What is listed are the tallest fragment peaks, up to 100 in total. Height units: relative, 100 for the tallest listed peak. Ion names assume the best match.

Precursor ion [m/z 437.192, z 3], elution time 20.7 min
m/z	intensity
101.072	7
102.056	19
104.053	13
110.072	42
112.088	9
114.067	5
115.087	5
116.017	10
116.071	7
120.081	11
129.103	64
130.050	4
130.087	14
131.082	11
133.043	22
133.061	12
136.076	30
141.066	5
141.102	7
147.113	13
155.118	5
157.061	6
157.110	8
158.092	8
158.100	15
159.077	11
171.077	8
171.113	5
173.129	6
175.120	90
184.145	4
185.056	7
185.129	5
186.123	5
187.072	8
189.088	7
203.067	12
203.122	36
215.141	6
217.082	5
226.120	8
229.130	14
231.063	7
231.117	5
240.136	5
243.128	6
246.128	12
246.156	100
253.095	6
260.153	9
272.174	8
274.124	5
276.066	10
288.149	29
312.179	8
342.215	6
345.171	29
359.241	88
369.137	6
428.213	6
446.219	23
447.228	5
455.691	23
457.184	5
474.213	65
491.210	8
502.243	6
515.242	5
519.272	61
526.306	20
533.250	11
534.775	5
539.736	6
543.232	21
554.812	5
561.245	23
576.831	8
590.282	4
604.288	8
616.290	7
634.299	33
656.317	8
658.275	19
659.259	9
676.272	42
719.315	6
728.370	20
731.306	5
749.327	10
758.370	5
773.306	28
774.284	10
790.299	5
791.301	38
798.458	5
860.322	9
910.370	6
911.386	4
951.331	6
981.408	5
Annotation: y(1) = 175.120 | y(2) = 246.156 | y(3) = 359.241 | y(4) = 519.272 | y(5) = 634.299 | y(6) = 749.327 | b(2) = 288.149 | b(3) = 345.171 | b(4) = 474.213 | b(5) = 561.245 | b(6) = 676.272 | b(7) = 791.301 | b(8) = 951.331 | y(1)-H2O = 157.110 | y(1)-NH3 = 158.092 | y(2)-NH3 = 229.130 | y(3)-NH3 = 342.215 | y(4)-NH3 = 502.243 | y(5)-H2O = 616.290 | b(4)-NH3 = 457.184 | b(5)-H2O = 543.232 | a(2) = 260.153 | a(4) = 446.219 | a(5) = 533.250 | int. GE-CO = 159.077 | int. SD-H2O = 185.056 | int. LA = 185.129 | int. GE = 187.072 | int. ES-CO = 189.088 | int. SD = 203.067 | int. ES = 217.082 | int. DD = 231.063 | int. C(+57.02)L-CO = 246.128 | int. C(+57.02)L = 274.124 | int. DC(+57.02) = 276.066 | imm(E) = 102.056 | imm(M) = 104.053 | imm(R-NH3) = 112.088 | imm(C(cam)) = 133.043
Peptide call: RMGESDDC(+57.02)LAR
Confidence: 99%
Lower-ranked matches: none close
Mods: carbamidomethylation on C8
Formula: C49H84N18O20S2
Monoisotopic mass: 1308.5551 Da
Bond coverage: 9 of 10
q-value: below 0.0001
From protein: 40S ribosomal protein S21 (DPMN_083403, A0A9D3YCS1)
Residues the ladder does not order: R1-M2

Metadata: The sample derives from Dreissena rostriformis bugensis. Conditions of this sample: material: digestive gland. Proteins were cut into peptides with trypsin. Analysis was carried out on Q Exactive HF-X.